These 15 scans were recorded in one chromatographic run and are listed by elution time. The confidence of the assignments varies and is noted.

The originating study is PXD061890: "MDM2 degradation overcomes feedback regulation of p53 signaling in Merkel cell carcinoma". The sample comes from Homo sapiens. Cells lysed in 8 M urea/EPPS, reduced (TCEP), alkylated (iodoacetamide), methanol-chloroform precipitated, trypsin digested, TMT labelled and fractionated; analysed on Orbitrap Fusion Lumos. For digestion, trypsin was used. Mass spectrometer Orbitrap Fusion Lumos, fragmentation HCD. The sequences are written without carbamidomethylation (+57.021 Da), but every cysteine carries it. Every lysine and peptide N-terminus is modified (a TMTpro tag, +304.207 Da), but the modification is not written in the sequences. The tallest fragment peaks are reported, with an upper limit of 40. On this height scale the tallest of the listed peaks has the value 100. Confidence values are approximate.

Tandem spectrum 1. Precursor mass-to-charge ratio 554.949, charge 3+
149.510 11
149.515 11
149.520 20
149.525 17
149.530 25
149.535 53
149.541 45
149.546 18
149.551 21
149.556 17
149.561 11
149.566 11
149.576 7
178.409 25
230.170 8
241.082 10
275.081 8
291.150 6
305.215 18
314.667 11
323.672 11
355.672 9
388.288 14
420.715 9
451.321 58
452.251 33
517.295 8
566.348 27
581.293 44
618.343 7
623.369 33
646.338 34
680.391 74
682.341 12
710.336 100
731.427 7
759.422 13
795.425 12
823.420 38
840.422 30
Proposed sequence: M[Oxidation]EEICGGDK (confidence 90%)
Labelled peaks:
149.510 11 ?
149.515 11 ?
149.520 20 ?
149.525 17 ?
149.530 25 ?
149.535 53 ?
149.541 45 ?
149.546 18 ?
149.551 21 ?
149.556 17 ?
149.561 11 ?
149.566 11 ?
149.576 7 ?
178.409 25 ?
230.170 8 ?
241.082 10 ?
275.081 8 int CGG
291.150 6 ?
305.215 18 tag ion
314.667 11 ?
323.672 11 ?
355.672 9 ?
388.288 14 ?
420.715 9 y(5)++
451.321 58 y(1)
452.251 33 b(1)
517.295 8 b(2)-CH4SO
566.348 27 y(2)
581.293 44 b(2)
618.343 7 ?
623.369 33 y(3)
646.338 34 b(3)-CH4SO
680.391 74 y(4)
682.341 12 a(3)
710.336 100 b(3)
731.427 7 ?
759.422 13 b(4)-CH4SO
795.425 12 a(4)
823.420 38 b(4)
840.422 30 y(5)

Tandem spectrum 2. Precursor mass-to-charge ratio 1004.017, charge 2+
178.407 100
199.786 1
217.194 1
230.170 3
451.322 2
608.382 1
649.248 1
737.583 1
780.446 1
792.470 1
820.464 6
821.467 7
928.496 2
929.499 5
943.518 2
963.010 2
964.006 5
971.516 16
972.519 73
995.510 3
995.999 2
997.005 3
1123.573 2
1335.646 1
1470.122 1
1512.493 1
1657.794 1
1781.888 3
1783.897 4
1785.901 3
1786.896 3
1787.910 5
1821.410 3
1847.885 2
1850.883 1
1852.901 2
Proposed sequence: not identified

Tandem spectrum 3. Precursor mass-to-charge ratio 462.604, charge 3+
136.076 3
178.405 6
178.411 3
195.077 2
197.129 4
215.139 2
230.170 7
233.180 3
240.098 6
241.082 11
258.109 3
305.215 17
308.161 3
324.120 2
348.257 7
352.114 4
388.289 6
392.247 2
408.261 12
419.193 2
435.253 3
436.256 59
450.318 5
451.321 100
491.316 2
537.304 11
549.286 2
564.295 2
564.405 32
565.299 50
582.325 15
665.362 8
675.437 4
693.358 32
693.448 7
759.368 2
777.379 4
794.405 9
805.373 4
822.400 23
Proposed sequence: MAEGELK (confidence 50%); alternatively AGEMELK (confidence 15%); alternatively something unlisted (confidence 35%)
The evidence is split between these peptides.
Labelled peaks (first sequence):
136.076 3 ?
178.405 6 ?
178.411 3 ?
195.077 2 ?
197.129 4 ?
215.139 2 ?
230.170 7 ?
233.180 3 ?
240.098 6 int AEG-H2O
241.082 11 ?
258.109 3 int AEG
305.215 17 tag ion
308.161 3 ?
324.120 2 ?
348.257 7 ?
352.114 4 ?
388.289 6 ?
392.247 2 ?
408.261 12 a(1)
419.193 2 ?
435.253 3 ?
436.256 59 b(1)
450.318 5 ?
451.321 100 y(1)
491.316 2 ?
537.304 11 ?
549.286 2 ?
564.295 2 ?
564.405 32 y(2)
565.299 50 ?
582.325 15 ?
665.362 8 a(4)
675.437 4 y(3)-H2O
693.358 32 b(4)
693.448 7 y(3)
759.368 2 ?
777.379 4 ?
794.405 9 a(5)
805.373 4 ?
822.400 23 b(5)

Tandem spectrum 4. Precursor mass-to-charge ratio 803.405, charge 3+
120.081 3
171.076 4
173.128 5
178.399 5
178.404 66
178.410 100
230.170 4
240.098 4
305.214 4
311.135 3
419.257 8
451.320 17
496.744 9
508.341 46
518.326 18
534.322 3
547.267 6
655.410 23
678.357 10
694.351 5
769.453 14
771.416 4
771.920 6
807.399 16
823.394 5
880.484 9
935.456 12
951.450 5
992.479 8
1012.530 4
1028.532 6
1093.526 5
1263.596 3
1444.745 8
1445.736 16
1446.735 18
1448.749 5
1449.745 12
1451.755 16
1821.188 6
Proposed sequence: not identified

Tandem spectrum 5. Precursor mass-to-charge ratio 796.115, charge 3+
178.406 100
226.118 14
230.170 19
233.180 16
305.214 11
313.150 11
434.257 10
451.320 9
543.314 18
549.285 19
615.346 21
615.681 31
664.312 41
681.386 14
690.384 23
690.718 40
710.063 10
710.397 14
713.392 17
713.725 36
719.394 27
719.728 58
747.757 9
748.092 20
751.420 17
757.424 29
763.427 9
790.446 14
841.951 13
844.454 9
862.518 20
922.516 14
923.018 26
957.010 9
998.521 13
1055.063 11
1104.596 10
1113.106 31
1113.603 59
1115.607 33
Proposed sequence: EDDGKKEEPQSIV (confidence 80%); alternatively something unlisted (confidence 20%)
Labelled peaks:
178.406 100 ?
226.118 14 ?
230.170 19 ?
233.180 16 ?
305.214 11 tag ion
313.150 11 ?
434.257 10 b(1)
451.320 9 ?
543.314 18 y(5)
549.285 19 b(2)
615.346 21 ?
615.681 31 ?
664.312 41 b(3)
681.386 14 ?
690.384 23 ?
690.718 40 ?
710.063 10 ?
710.397 14 ?
713.392 17 ?
713.725 36 ?
719.394 27 ?
719.728 58 ?
747.757 9 ?
748.092 20 ?
751.420 17 ?
757.424 29 ?
763.427 9 ?
790.446 14 p-NH3+++
841.951 13 ?
844.454 9 ?
862.518 20 ?
922.516 14 b(8)++
923.018 26 b(8)++ M+1
957.010 9 ?
998.521 13 ?
1055.063 11 ?
1104.596 10 ?
1113.106 31 ?
1113.603 59 ?
1115.607 33 ?

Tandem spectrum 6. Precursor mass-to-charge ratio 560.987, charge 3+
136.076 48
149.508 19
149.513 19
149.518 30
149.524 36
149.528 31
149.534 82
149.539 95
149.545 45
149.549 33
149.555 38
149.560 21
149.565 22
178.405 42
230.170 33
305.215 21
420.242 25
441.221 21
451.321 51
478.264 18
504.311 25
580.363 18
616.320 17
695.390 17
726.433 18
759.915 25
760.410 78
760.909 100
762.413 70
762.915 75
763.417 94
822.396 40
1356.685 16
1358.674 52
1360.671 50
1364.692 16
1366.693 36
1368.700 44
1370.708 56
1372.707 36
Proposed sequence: not identified

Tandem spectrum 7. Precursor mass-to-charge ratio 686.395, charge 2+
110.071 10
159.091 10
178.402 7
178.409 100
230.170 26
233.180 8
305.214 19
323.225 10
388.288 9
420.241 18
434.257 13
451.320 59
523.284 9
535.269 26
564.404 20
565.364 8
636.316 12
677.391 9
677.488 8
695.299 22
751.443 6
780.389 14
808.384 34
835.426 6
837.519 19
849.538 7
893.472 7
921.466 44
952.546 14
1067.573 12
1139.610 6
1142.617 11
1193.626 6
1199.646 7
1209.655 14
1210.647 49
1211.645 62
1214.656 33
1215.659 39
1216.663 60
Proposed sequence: unidentified

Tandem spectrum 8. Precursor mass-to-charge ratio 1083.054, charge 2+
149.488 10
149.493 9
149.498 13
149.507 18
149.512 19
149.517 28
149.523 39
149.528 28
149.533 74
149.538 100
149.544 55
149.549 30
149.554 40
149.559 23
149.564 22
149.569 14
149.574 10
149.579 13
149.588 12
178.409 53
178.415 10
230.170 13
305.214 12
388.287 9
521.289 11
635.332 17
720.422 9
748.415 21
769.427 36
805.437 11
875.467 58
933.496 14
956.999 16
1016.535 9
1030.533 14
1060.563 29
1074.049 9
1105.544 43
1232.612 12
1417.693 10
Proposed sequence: unknown

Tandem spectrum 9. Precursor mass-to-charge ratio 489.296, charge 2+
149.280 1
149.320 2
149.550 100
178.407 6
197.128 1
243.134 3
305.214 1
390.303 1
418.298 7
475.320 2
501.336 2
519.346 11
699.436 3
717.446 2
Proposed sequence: none found

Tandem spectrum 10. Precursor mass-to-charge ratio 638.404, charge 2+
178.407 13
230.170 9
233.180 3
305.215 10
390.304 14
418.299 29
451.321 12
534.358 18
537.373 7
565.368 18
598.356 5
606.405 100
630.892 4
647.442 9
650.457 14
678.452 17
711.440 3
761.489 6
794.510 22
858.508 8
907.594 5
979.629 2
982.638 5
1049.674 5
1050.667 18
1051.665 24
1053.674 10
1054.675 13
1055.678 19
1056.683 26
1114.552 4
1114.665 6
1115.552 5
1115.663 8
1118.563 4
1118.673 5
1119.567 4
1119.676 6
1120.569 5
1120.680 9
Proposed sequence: none found

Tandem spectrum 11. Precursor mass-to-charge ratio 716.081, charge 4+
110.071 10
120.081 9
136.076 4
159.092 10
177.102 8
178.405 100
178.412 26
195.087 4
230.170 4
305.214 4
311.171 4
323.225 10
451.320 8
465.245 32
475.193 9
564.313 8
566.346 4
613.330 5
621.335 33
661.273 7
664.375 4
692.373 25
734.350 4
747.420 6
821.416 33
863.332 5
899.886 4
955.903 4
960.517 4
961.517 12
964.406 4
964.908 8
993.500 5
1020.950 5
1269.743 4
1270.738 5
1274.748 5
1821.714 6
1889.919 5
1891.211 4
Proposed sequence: none found

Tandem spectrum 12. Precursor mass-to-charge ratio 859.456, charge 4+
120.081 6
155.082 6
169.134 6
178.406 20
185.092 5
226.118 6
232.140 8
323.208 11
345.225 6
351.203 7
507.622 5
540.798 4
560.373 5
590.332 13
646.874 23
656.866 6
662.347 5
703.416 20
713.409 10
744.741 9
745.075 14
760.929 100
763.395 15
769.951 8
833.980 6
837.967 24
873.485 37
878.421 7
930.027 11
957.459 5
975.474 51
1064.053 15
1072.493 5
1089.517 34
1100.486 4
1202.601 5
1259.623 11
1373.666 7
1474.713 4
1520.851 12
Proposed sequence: no confident match
Some peaks fit a peptide that may have been co-isolated: HRPGAQEVLIDPGALTTNGINPDTSTEIGR [z=4] - y(2) 232.140, y(3) 345.225, y(6) 662.347, y(7) 763.395, y(8) 878.421, y(9) 975.474, y(10) 1089.517, y(11) 1202.601, y(12) 1259.623, y(13) 1373.666, y(14) 1474.713, b(11) 1520.851

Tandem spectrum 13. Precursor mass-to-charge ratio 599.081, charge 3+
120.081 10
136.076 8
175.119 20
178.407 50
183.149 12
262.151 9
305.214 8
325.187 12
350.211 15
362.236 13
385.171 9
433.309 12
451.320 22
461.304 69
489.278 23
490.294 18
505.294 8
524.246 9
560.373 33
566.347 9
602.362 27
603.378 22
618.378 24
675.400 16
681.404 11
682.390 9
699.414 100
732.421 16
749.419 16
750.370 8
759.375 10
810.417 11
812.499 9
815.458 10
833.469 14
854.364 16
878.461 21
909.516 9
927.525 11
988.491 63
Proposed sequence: no reliable match

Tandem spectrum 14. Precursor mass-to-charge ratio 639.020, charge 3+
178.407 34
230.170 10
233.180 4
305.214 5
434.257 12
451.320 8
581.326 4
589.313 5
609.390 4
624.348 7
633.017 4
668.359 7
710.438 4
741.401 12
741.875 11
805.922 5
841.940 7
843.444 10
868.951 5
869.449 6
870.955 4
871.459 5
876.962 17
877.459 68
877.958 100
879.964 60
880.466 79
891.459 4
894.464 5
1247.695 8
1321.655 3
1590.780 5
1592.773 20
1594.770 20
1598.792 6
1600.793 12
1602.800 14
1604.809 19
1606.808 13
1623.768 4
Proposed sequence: EFSFGYWSKR (confidence 25%); alternatively something unlisted (confidence 75%)
Labelled peaks:
178.407 34 ?
230.170 10 ?
233.180 4 ?
305.214 5 tag ion
434.257 12 b(1)
451.320 8 ?
581.326 4 b(2)
589.313 5 ?
609.390 4 ?
624.348 7 y(7)++
633.017 4 p-H2O+++
668.359 7 b(3)
710.438 4 ?
741.401 12 y(9)++
741.875 11 ?
805.922 5 ?
841.940 7 ?
843.444 10 ?
868.951 5 ?
869.449 6 ?
870.955 4 ?
871.459 5 ?
876.962 17 ?
877.459 68 ?
877.958 100 ?
879.964 60 ?
880.466 79 ?
891.459 4 ?
894.464 5 ?
1247.695 8 y(7)
1321.655 3 ?
1590.780 5 ?
1592.773 20 ?
1594.770 20 ?
1598.792 6 ?
1600.793 12 ?
1602.800 14 ?
1604.809 19 ?
1606.808 13 ?
1623.768 4 ?

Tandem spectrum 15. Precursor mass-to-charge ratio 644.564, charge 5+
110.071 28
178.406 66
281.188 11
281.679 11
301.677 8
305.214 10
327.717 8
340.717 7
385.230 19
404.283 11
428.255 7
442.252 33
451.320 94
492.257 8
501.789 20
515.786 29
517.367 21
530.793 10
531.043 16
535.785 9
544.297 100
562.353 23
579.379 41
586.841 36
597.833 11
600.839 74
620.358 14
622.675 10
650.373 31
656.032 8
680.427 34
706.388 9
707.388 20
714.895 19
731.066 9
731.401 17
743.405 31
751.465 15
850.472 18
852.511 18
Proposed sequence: no confident match